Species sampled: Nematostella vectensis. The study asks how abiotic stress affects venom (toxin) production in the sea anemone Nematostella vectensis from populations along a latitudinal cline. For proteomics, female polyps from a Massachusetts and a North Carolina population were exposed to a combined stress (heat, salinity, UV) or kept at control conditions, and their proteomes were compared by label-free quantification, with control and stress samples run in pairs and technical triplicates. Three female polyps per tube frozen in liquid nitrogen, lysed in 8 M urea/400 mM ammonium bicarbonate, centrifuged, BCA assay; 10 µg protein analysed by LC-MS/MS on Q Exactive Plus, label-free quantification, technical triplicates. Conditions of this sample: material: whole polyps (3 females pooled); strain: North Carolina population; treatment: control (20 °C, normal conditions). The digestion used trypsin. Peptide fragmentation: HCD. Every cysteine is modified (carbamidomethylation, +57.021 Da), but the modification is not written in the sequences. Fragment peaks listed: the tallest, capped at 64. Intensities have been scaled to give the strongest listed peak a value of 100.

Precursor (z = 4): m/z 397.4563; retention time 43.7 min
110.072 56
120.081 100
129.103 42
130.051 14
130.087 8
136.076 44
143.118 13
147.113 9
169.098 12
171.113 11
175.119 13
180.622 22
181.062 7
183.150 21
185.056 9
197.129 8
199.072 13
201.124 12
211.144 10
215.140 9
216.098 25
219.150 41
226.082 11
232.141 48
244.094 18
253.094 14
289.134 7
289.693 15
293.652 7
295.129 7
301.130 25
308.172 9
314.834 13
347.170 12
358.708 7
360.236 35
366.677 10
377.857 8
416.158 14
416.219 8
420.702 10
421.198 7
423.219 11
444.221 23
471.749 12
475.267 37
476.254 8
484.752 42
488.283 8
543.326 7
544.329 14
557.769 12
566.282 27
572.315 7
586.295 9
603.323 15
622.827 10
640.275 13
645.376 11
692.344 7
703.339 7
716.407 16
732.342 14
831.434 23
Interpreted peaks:
147.113,y1
360.236,y3
180.622,y3++
475.267,y4
603.323,y5
716.407,y6
358.708,y6++
831.434,y7
416.219,y7++
484.752,y8++
566.282,y9++
377.857,y9+++
622.827,y10++
129.103,y1-H2O
130.087,y1-NH3
586.295,y5-NH3
293.652,y5-NH3++
557.769,y9-NH3++
416.158,internal YHD
110.072,imm. H
136.076,imm. Y
Rank 1: VNELYHDLQDGRK (0.99)
Modified residues: none
Chemical formula: C68H107N21O23
Monoisotopic mass: 1585.7849 Da
Precursor error: +7.1 ppm
Intensity explained: 41%
Cleavages seen: 9 of 12
Protein match: Spectrin beta chain (NEMVEDRAFT_v1g165235, A7S1C0)
Residues the ladder does not order: V1-E3, G11-R12